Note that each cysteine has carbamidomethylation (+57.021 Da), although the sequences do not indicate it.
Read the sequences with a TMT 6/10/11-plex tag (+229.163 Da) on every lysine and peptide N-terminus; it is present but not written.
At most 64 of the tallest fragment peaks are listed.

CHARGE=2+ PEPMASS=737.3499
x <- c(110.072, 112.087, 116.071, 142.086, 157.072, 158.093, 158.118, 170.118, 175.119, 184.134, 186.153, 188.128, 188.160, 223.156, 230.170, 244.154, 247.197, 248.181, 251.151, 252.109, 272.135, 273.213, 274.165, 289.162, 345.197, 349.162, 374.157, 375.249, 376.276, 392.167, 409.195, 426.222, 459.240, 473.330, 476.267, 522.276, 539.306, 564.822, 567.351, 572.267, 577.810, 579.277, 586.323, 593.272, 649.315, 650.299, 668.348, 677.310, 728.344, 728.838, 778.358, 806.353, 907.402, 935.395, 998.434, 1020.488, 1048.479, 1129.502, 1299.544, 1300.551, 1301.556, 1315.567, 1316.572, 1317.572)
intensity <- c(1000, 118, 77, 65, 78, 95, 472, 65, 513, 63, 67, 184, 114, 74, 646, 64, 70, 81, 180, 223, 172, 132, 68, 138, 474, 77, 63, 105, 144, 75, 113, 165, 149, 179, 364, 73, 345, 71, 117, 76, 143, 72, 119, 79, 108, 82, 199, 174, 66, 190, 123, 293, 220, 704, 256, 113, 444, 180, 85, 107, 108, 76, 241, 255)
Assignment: DNW[+31.9898]EELHNR [high]
PTMs: dioxidation on W3
Molecular formula: C59[13C]4H93N18[15N]O22
Monoisotopic mass: 1472.6847 Da
Error: +0.4 ppm
Share of listed intensity explained: 65%
Bonds covered: 8 of 8
Source protein: Puromycin-sensitive aminopeptidase (Npepps, Q11011)
Observed mass: 1472.685 Da
Labelled peaks: immonium H 110.072; immonium R-17 112.087; y1-17 158.093; y1 175.119; internal LH-28 223.156; whole tag 230.170; internal LH 251.151; internal HN 252.109; y2-17 272.135; y2 289.162; b1 345.197; y3-17 409.195; y3 426.222; b2 459.240; y4-17 522.276; y4 539.306; b7^2+ 593.272; a3 649.315; b8^2+ 650.299; y5 668.348; b3 677.310; parent-18^2+ 728.344; parent-17^2+ 728.838; a4 778.358; b4 806.353; a5 907.402; b5 935.395; y7-17 998.434; a6 1020.488; b6 1048.479; y8 1129.502

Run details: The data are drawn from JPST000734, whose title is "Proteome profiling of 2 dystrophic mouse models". Sample species: Mus musculus. Recorded for this sample: strain: C57BL/6 background; material: tibialis anterior muscle; health: mixed: healthy and Duchenne muscular dystrophy models; time: 16 weeks of age; multiplexed genotypes: wild type, mdx, mdx52 (3 mice each); fraction: IEF fraction 53. Proteins were proteolysed with trypsin. Tandem mass spectra were obtained on Q Exactive by means of HCD fragmentation.